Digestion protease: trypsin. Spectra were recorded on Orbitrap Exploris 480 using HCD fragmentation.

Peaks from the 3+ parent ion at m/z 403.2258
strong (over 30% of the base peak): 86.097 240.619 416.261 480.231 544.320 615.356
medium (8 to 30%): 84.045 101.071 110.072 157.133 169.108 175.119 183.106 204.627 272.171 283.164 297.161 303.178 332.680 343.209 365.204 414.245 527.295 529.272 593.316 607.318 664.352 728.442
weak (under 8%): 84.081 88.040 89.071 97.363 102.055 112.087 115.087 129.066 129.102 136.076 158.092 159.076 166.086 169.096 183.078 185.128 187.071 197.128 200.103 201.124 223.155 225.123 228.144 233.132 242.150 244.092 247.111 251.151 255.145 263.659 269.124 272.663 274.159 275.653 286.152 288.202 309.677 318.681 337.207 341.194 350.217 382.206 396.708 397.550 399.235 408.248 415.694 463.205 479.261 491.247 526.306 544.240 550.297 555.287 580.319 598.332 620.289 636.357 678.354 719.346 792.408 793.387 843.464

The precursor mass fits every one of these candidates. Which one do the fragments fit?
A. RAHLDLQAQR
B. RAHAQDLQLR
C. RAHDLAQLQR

C, namely RAHDLAQLQR. Matched b and y fragment ions: 9 for A, 9 for B and 19 for C.

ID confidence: secure, 99%
Ion assignments:
175.119 → y1
303.178 → y2
416.261 → y3
544.320 → y4
272.663 → y4 2+
615.356 → y5
728.442 → y6
843.464 → y7
228.144 → b2
365.204 → b3
183.106 → b3 2+
480.231 → b4
240.619 → b4 2+
593.316 → b5
297.161 → b5 2+
664.352 → b6
332.680 → b6 2+
792.408 → b7
396.708 → b7 2+
158.092 → y1-NH3
286.152 → y2-NH3
399.235 → y3-NH3
526.306 → y4-H2O
527.295 → y4-NH3
598.332 → y5-NH3
463.205 → b4-NH3
337.207 → a3
636.357 → a6
397.550 → prec-NH3 3+
157.133 → internal LA-CO
185.128 → internal LA
200.103 → internal AQ
242.150 → internal QL
84.045 → immonium Q-NH3
86.097 → immonium L/I
88.040 → immonium D
101.071 → immonium Q
110.072 → immonium H
112.087 → immonium R-NH3